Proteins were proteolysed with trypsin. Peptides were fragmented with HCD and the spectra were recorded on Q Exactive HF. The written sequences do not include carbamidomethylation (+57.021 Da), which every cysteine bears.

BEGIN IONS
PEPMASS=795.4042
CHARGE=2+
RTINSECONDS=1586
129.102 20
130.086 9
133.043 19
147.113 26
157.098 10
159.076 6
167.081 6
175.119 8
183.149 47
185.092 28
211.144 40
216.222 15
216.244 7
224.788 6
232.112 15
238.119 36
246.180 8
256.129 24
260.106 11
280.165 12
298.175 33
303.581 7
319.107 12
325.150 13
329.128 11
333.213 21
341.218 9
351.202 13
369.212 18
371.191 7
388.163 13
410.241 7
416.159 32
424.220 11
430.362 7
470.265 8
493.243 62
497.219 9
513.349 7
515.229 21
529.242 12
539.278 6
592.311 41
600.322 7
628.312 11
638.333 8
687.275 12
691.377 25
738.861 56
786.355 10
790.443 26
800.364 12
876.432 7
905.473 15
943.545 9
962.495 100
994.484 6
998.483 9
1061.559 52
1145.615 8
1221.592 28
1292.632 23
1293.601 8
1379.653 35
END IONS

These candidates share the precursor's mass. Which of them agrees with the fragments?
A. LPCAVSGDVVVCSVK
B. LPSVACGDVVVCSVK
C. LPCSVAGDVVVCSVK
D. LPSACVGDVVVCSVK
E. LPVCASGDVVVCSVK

D. How many b and y ions match? 15 for A, 17 for B, 15 for C, 20 for D and 15 for E.

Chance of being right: 0.99
Annotation:
y_9+ 962.495
y_4+ 493.243
y_14++ 738.861
y_10+ 1061.559
a_2+ 183.149
y_5+ 592.311
b_2+ 211.144
internal-PSA-H2O 238.119
y_13+ 1379.653
b_3+ 298.175
internal-PSAC 416.159
y_11+ 1221.592
internal-PS 185.092
y_7+ 790.443
y_1+ 147.113
y_6+ 691.377
internal-PSA 256.129
y_12+ 1292.632
y_3+ 333.213
internal-PSACV 515.229
y_1-H2O+ 129.102
C(cam) immonium 133.043
b_4+ 369.212
internal-CV-CO 232.112
y_8+ 905.473
b_4-H2O+ 351.202
internal-ACVG 388.163
internal-SAC 319.107
b_8+ 800.364
b_5+ 529.242
b_3-H2O+ 280.165
b_6+ 628.312
internal-CV 260.106
internal-VG 157.098
a_4+ 341.218
y_1-NH3+ 130.086
y_2+ 246.180
internal-VGDV 371.191
internal-SA 159.076
internal-PS-H2O 167.081